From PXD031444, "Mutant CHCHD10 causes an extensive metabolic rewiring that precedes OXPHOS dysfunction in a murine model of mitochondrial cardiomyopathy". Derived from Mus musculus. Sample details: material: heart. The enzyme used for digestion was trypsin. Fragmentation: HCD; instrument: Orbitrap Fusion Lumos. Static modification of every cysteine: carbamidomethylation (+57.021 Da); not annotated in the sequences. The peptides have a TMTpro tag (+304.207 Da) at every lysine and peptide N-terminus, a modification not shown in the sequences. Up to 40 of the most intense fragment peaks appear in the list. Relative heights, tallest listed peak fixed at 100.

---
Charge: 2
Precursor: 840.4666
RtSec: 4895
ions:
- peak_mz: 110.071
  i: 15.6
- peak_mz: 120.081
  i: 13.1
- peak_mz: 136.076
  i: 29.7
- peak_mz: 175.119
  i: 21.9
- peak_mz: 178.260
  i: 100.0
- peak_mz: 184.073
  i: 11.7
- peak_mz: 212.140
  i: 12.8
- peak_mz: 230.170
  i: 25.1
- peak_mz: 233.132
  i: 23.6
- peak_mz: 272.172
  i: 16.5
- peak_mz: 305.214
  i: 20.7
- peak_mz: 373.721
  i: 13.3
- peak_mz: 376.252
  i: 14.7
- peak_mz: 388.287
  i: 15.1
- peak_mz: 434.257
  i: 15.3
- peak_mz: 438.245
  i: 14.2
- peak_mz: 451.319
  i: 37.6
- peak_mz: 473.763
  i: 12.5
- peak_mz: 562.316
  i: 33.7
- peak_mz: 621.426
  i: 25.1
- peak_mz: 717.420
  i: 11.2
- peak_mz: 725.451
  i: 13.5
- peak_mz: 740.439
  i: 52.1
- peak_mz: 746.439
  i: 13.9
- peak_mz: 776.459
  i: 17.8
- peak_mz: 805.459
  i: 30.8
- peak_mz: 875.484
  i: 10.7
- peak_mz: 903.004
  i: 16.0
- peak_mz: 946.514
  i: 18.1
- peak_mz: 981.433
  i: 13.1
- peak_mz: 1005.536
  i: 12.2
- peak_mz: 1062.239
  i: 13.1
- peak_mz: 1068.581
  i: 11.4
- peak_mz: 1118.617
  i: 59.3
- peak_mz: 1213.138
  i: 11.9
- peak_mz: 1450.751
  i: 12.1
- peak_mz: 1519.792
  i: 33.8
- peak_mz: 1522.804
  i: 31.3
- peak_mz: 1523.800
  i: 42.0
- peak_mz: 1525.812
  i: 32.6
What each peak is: 175.119: y1 +R | 272.172: y2 +P | 805.459: y7 | 1005.536: y9 +AE | 1118.617: y10 +I | 376.252: b1 +A | 562.316: b3 +AD | 746.439: b5 +IA | 875.484: b6 +E | 946.514: b7 +A | 136.076: Imm-Y | 305.214: tag ion
Call: AADIAEALYSVPR
Conf.: 99%
Precursor error: -1.7 ppm | Precursor neutral mass: 1678.919 Da | Residues the ladder does not order: A2-D3, L8-V11